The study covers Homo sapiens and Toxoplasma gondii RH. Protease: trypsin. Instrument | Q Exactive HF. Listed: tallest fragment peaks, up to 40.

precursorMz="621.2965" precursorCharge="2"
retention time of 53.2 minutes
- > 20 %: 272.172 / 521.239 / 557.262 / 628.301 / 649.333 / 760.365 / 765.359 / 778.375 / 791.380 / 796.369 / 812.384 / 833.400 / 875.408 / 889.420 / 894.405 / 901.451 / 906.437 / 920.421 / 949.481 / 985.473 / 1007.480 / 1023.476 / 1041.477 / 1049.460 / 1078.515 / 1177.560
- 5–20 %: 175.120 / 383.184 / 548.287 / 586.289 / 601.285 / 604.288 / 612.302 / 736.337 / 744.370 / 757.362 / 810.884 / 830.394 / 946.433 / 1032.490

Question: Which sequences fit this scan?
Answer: YATQETFEPR - 0.99

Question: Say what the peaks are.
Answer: y(6) 778.375 | y(8) 1007.480 | y(7) 906.437 | y(5) 649.333 | y(9) 1078.515 | y(6)-H2O 760.365 | y(7)-NH3 889.420 | y(2) 272.172 | b(9)-H2O 1049.460 | y(4) 548.287 | y(1) 175.120

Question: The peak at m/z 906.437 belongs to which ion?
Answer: Ion y(7) is the peak at m/z 906.437: the last 7 residues (QETFEPR), charge 1+.